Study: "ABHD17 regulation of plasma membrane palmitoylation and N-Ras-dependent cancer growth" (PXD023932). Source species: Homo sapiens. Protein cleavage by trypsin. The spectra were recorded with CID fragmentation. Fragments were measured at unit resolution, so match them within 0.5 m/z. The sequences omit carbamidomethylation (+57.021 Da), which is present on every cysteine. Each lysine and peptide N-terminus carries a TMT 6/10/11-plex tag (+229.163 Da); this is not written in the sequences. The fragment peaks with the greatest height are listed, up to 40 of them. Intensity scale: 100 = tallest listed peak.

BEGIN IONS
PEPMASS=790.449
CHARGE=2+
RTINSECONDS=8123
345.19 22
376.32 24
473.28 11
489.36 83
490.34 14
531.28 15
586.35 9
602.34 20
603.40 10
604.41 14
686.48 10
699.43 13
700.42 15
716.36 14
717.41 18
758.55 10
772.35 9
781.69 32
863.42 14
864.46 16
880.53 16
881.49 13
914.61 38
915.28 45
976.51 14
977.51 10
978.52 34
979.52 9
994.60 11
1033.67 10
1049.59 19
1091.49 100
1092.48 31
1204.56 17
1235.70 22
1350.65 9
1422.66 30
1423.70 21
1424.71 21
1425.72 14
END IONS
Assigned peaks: b1 = 345.19 | y1 = 376.32 | y2 = 489.36 | y2 iso1 = 490.34 | b2 = 531.28 | y3-H2O = 586.35 | b3 = 602.34 | b3 iso1 = 603.40 | y3 = 604.41 | y4-H2O = 699.43 | y4-NH3 = 700.42 | b5 = 716.36 | y4 = 717.41 | parent-H2O++ = 781.69 | b6 = 863.42 | y5 = 864.46 | b7 = 976.51 | b7 iso1 = 977.51 | y7 = 978.52 | y7 iso1 = 979.52 | y8 = 1049.59 | b8 = 1091.49 | b8 iso1 = 1092.48 | b9 = 1204.56 | y9 = 1235.70
Call: DWAGGFLDLK
Confidence: 0.99
Molecular formula: C69[13C]8H116N14[15N]2O19
Theoretical neutral mass: 1578.8812 Da
Share of listed intensity explained: 69%
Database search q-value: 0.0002
Taxon: Homo sapiens